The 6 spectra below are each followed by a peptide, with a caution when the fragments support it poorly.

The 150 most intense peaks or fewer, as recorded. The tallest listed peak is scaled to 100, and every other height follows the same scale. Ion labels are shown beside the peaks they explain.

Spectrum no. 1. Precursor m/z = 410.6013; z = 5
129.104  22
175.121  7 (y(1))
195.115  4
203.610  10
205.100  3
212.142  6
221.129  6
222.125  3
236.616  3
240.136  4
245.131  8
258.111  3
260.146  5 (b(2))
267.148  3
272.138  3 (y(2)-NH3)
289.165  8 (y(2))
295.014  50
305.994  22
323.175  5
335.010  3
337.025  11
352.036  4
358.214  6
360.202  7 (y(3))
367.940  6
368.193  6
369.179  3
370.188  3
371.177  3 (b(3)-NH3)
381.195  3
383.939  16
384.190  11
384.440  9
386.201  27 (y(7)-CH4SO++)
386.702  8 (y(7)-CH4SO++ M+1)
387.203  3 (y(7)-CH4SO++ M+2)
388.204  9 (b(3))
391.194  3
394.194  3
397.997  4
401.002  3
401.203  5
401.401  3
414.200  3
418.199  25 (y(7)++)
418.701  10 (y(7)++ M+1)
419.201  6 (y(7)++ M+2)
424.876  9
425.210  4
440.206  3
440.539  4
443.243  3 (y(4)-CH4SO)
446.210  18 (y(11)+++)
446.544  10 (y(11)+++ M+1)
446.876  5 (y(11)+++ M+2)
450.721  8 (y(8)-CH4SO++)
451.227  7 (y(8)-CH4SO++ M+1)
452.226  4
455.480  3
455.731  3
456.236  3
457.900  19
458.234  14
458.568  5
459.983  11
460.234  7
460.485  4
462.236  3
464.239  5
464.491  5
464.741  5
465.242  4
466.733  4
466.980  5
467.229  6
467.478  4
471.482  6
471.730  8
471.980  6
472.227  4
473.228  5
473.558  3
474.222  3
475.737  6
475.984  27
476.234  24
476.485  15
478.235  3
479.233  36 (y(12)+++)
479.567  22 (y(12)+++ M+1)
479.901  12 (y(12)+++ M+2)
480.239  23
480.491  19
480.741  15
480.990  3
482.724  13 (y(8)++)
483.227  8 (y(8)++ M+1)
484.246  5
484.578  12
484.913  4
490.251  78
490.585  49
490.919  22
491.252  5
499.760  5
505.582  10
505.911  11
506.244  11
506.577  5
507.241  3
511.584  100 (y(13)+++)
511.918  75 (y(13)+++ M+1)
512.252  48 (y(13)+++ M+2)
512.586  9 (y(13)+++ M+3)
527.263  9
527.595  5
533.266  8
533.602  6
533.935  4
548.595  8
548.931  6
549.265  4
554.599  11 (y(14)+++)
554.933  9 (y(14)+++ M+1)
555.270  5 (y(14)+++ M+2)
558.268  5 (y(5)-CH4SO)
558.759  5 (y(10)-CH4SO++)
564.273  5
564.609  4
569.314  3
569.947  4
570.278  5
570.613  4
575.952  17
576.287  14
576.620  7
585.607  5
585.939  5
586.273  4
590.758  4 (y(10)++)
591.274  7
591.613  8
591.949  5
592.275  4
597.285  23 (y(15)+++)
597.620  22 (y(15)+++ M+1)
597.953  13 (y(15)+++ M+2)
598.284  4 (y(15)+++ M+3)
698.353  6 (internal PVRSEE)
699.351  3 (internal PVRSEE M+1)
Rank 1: MKQEPVRSEEGRDM[Oxidation]ANR
Estimated probability: 99%
Other candidates: none found
Elemental formula: C80H137N29O30S2
Bond coverage: 11 of 16
Residues whose order the peaks leave open: M1-K2, S8-E9, G11-M14

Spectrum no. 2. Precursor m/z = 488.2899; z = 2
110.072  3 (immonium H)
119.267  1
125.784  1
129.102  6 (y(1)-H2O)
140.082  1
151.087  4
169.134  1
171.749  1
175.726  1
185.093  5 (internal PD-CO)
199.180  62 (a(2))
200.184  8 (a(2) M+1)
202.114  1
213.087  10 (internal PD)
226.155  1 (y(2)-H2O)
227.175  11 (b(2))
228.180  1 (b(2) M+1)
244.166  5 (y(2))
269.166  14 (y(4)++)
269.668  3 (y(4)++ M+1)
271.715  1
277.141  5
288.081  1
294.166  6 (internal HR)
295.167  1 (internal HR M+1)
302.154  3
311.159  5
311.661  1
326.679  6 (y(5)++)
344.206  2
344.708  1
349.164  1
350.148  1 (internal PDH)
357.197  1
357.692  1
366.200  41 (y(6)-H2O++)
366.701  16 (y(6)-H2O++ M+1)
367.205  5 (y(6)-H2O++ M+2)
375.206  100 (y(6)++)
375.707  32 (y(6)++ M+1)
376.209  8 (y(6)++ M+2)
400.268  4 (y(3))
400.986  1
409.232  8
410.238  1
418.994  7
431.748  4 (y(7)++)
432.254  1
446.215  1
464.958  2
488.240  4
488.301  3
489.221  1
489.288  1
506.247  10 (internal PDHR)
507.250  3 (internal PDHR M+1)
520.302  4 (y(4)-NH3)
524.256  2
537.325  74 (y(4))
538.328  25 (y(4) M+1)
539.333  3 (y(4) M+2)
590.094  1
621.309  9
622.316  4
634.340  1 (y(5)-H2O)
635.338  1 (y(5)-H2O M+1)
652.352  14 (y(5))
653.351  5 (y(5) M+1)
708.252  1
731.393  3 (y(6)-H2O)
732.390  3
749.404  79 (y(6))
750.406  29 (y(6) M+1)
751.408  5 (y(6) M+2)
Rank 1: LIPDHRPK
Estimated probability: 99%
Other candidates: none found
Elemental formula: C44H74N14O11
Bond coverage: 6 of 7
Residues whose order the peaks leave open: P7-K8

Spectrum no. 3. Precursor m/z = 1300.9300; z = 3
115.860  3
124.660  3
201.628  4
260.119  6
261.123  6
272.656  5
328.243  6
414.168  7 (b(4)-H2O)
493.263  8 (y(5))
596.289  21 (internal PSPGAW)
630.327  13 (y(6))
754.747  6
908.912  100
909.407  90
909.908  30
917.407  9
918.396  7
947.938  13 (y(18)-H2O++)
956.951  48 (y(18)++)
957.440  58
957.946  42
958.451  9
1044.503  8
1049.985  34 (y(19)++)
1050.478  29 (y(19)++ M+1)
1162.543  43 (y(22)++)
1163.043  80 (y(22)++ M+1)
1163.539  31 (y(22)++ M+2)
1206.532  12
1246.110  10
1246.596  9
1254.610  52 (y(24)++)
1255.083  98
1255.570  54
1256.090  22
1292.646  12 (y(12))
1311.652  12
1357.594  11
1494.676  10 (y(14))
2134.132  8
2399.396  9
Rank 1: DNTTGSN[Deamidated]SSLNTSLPSPGAWPYSASDNSFTNVHSTSAK
Estimated probability: 15%
Other candidates: DNTTGSNSSLN[Deamidated]TSLPSPGAWPYSASDNSFTNVHSTSAK - 15%; DNTTGSNSSLNTSLPSPGAWPYSASDNSFTNVHSTSAK as its M+1 isotope - 15%; anything else - 55%

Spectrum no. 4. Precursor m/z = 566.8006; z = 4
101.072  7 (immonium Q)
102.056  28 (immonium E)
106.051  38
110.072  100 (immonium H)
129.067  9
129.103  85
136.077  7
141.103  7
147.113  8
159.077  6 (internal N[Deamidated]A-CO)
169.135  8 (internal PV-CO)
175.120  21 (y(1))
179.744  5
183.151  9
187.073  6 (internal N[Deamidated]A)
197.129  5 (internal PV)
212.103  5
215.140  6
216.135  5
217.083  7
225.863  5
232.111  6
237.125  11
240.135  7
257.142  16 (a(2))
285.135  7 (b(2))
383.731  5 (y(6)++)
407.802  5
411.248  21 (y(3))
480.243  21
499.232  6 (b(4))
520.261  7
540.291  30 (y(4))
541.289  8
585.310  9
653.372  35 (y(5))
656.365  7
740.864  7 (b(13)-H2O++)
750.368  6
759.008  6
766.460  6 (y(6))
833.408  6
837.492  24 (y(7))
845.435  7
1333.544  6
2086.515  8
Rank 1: HFVDSHHQKPVN[Deamidated]AIIEHVR
Estimated probability: 40%
Other candidates: HFVDSHHQ[Deamidated]KPVNAIIEHVR - 30%; HFVDSHHQKPVNAIIEHVR as its M+1 isotope - 20%

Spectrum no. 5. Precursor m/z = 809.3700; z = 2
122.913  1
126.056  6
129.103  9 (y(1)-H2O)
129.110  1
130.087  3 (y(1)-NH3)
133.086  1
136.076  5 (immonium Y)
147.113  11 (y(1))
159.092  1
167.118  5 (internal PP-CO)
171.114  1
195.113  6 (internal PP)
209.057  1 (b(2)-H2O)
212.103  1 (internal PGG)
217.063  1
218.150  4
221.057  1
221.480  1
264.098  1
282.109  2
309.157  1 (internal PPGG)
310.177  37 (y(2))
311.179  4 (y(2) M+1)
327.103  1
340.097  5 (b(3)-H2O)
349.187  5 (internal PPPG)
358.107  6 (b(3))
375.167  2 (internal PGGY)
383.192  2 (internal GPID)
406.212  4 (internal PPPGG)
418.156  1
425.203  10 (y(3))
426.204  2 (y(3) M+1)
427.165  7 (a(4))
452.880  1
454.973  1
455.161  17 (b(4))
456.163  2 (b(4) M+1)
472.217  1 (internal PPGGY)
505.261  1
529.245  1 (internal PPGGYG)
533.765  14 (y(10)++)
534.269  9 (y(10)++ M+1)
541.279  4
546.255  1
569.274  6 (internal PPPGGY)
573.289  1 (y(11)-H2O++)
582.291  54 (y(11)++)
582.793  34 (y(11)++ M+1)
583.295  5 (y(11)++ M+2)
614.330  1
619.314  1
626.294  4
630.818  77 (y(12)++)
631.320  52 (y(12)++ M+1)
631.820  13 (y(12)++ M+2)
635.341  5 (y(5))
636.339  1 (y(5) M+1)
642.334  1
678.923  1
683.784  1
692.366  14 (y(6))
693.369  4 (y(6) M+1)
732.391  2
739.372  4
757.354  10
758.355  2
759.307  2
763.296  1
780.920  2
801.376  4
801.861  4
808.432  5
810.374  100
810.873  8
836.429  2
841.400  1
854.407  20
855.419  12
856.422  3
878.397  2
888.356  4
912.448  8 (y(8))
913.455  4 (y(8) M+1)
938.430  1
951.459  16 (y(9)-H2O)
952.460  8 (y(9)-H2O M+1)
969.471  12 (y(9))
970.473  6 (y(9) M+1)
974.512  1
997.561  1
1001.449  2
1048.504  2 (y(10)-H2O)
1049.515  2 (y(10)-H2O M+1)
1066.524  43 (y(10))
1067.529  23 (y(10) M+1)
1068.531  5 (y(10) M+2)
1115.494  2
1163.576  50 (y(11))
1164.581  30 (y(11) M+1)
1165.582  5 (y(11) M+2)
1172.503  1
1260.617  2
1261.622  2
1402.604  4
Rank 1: [Gln->pyro-Glu]-QDMPPPGGYGPIDYK
Estimated probability: 99%
Other candidates: none found
Elemental formula: C74H104N16O23S
Bond coverage: 10 of 14
Residues whose order the peaks leave open: Q1-M3, G8-Y9, P11-I12

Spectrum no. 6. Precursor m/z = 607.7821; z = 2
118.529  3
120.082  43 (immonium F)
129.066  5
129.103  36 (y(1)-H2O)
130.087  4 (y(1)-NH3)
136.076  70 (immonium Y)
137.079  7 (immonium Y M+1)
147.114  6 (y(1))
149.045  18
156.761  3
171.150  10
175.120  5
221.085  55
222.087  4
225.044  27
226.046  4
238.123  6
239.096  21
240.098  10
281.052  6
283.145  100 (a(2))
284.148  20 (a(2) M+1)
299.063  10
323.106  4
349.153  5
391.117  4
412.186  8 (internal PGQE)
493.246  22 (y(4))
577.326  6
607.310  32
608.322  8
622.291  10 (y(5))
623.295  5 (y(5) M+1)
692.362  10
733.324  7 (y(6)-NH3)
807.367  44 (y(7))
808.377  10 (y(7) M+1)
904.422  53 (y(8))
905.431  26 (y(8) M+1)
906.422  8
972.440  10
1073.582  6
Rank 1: YFPGQESQMK
Estimated probability: 99%
Other candidates: none found
Elemental formula: C54H79N13O17S
Bond coverage: 5 of 9
Residues whose order the peaks leave open: Y1-F2, G4-Q5, S7-M9

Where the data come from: Species sampled: Homo sapiens. Proteolysis: trypsin. MS/MS fragmentation: HCD.